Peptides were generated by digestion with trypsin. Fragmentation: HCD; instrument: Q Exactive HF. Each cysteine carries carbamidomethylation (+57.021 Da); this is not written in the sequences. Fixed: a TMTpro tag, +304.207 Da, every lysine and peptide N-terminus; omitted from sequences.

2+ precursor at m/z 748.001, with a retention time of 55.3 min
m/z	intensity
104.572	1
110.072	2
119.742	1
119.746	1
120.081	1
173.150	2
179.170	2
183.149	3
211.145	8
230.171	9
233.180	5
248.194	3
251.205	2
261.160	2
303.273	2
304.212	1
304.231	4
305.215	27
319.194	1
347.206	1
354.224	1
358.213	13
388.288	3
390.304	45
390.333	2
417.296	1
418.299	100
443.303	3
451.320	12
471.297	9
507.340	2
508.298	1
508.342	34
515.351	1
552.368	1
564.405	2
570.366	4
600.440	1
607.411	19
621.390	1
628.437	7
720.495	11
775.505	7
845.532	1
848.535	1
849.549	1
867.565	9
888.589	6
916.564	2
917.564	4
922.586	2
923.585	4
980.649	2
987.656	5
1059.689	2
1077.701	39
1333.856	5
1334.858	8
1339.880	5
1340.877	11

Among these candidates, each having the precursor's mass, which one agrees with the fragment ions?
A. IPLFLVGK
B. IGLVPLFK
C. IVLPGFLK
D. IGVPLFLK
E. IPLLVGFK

Answer: A
Matched b and y ions: 13 for A, 3 for B, 4 for C, 4 for D and 7 for E.

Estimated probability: 99%
Fragment annotation: 451.320 [y1] | 508.342 [y2] | 607.411 [y3] | 720.495 [y4] | 867.565 [y5] | 980.649 [y6] | 1077.701 [y7] | 418.299 [b1] | 515.351 [b2] | 628.437 [b3] | 775.505 [b4] | 888.589 [b5] | 987.656 [b6] | 390.304 [a1] | 600.440 [a3] | 183.149 [internal PL-CO] | 211.145 [internal PL] | 261.160 [internal LF] | 358.213 [internal PLF] | 471.297 [internal PLFL] | 570.366 [internal PLFLV] | 120.081 [immonium F] | 305.215 [whole tag]